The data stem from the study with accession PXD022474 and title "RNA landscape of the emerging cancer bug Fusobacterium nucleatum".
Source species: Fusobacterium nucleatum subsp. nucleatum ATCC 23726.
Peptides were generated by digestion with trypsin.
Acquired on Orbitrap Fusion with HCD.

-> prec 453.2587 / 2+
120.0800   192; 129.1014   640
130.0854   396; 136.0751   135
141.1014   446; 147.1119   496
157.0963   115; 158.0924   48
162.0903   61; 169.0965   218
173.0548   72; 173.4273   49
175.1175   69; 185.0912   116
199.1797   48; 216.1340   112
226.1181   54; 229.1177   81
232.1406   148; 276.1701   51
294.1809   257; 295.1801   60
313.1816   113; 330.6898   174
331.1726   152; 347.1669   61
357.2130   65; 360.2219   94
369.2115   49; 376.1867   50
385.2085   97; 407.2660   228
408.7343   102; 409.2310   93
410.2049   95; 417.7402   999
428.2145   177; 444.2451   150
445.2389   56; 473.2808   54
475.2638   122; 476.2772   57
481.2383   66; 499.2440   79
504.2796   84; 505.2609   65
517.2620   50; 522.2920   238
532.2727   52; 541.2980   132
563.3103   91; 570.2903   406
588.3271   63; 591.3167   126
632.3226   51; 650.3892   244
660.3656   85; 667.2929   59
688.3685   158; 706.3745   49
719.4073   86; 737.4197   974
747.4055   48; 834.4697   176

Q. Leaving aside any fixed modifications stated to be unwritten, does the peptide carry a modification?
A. Negative.

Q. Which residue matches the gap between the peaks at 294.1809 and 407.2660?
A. The two peaks differ by 113.0851; this matches leucine or isoleucine (L/I), residue mass 113.0841.

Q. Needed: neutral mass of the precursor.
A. Using (m/z − 1.00728) × 2, the mass is 904.503 Da.

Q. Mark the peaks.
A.
* 147.1119 = y1
* 294.1809 = y2
* 407.2660 = y3
* 522.2920 = y4
* 650.3892 = y5
* 737.4197 = y6
* 369.2115 = y6²⁺
* 834.4697 = y7
* 417.7402 = y7²⁺
* 169.0965 = b2
* 499.2440 = b5
* 129.1014 = y1-H2O
* 130.0854 = y1-NH3
* 276.1701 = y2-H2O
* 504.2796 = y4-H2O
* 505.2609 = y4-NH3
* 719.4073 = y6-H2O
* 408.7343 = y7-H2O²⁺
* 409.2310 = y7-NH3²⁺
* 481.2383 = b5-H2O
* 141.1014 = a2
* 444.2451 = p-H2O²⁺
* 157.0963 = internal PS-CO
* 185.0912 = internal PS
* 216.1340 = internal SK
* 229.1177 = internal DL
* 357.2130 = internal KDL
* 376.1867 = internal DLF
* 428.2145 = internal PSKD
* 541.2980 = internal PSKDL
* 688.3685 = internal PSKDLF
* 120.0800 = Imm-F

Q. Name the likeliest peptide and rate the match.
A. APSKDLFK, very high, 99%

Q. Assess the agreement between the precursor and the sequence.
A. Expected m/z 453.2582; deviation +1.1 ppm.

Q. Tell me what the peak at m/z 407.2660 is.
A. m/z 407.2660 is labelled y3, which refers to the last 3 residues (LFK), charge 1+.

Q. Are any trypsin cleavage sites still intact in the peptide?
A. 1: after K4.

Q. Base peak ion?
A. Peak at m/z 417.7402, assigned y7²⁺: the last 7 residues (PSKDLFK), charge 2+.